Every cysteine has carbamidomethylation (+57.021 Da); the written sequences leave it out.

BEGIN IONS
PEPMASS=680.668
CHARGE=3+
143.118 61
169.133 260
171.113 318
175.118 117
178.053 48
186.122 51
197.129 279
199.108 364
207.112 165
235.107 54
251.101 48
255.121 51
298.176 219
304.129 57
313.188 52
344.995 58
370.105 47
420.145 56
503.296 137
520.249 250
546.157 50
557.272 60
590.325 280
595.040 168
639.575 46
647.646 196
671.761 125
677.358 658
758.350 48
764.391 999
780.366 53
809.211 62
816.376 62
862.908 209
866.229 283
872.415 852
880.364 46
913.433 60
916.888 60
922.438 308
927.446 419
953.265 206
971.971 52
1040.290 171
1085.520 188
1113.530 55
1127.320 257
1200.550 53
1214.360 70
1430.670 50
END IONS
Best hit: VPTPSKTEDGTYSSSSQLR, firm
Chemical formula: C85H138N24O34; Calculated mass: 2038.9807 Da; Matched intensity: 60%; Bond coverage: 11 of 18; Neutral mass: 2038.982 Da; Cleavage: one end was not made by the enzyme; Order taken from the database: P4-E8, G10-T11, S16-L18
Ion assignments: a2 169.13, PT-CO internal 171.11, y1 175.12, b2 197.13, PT internal 199.11, YS internal 251.10, b3 298.18, PSK internal 313.19, y4 503.30, b11++ 557.27, y5 590.33, y18+++ 647.65, y6 677.36, y7 764.39, y16-H2O++ 862.91, y17-H2O++ 913.43, y17++ 922.44, y8 927.45, y10 1085.52, b11 1113.53, y11 1200.55

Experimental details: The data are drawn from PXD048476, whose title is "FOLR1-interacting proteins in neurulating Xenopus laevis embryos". This one is from Xenopus laevis. The study asks how folate receptor 1 (FOLR1) acts during neural tube formation beyond its role in folate transport. FOLR1 was immunoprecipitated from lysates of neurulating Xenopus laevis embryos, and the co-precipitated proteins were identified by LC-MS/MS. Control immunoprecipitations used anti-GFP antibody or normal rabbit IgG. The proteins underwent trypsin digestion. Note that the instrument was Q Exactive.